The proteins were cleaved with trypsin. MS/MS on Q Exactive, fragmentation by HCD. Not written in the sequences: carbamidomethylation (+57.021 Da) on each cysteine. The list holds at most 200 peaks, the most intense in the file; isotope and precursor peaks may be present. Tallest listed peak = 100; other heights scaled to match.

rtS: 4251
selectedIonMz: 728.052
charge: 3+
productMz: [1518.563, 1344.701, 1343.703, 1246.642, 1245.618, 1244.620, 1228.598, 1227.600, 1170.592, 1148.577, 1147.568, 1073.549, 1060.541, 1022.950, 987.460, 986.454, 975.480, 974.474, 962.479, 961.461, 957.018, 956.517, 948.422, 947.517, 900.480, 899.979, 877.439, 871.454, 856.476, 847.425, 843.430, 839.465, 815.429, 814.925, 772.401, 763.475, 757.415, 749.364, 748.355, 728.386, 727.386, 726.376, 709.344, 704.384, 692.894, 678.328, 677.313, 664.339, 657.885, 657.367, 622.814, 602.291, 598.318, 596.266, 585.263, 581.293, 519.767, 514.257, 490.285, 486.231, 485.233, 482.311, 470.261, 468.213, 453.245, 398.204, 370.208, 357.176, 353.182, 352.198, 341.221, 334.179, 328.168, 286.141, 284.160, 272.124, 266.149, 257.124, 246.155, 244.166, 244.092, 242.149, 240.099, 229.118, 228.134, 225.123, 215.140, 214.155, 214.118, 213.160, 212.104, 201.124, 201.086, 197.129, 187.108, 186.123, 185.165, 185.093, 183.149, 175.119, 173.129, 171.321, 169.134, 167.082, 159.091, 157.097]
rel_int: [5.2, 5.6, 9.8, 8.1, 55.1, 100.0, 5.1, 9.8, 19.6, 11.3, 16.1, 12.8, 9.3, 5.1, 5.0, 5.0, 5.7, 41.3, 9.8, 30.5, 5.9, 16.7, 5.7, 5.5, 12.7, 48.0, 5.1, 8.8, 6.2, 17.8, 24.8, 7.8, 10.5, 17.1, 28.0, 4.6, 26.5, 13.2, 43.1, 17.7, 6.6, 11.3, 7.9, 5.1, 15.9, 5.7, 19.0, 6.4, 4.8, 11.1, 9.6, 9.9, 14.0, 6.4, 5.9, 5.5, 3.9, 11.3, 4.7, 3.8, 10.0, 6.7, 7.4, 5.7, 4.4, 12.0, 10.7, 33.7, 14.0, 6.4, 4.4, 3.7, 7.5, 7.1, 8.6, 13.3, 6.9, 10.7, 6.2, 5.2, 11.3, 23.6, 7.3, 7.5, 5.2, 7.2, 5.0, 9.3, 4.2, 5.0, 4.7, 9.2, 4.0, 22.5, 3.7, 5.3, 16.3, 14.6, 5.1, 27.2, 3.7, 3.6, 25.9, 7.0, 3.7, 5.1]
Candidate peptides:
1. IQDLQQLVPSVNVAYMHAR | high, 99%
Molecular formula: C96H156N28O28S | Bonds covered: 16 of 18 | Neutral mass: 2181.134 Da | Residues whose order the peaks leave open: I1-Q2, M16-H17
Fragment ions:
175.119 y1
214.155 a2
225.123 b2-NH3
242.149 b2
246.155 y2
266.149 internal-VPS-H2O
284.160 internal-VPS
334.179 internal-VAY
341.221 internal-QLV
357.176 b3
370.208 internal-LQQ
398.204 internal-PSVN
470.261 b4
485.233 internal-QDLQ
514.257 y4
581.293 b5-NH3
598.318 b5
622.814 y11 2+
677.313 y5
709.344 b6-NH3
726.376 b6
727.386 b6 isotope
748.355 y6
749.364 y6 isotope
839.465 b7
847.425 y7
961.461 y8
962.479 y17-NH3 2+
1060.541 y9
1147.568 y10
1148.577 y10 isotope
1227.600 y11-NH3
1228.598 y11-NH3 isotope
1244.620 y11
1245.618 y11 isotope
1343.703 y12
1344.701 y12 isotope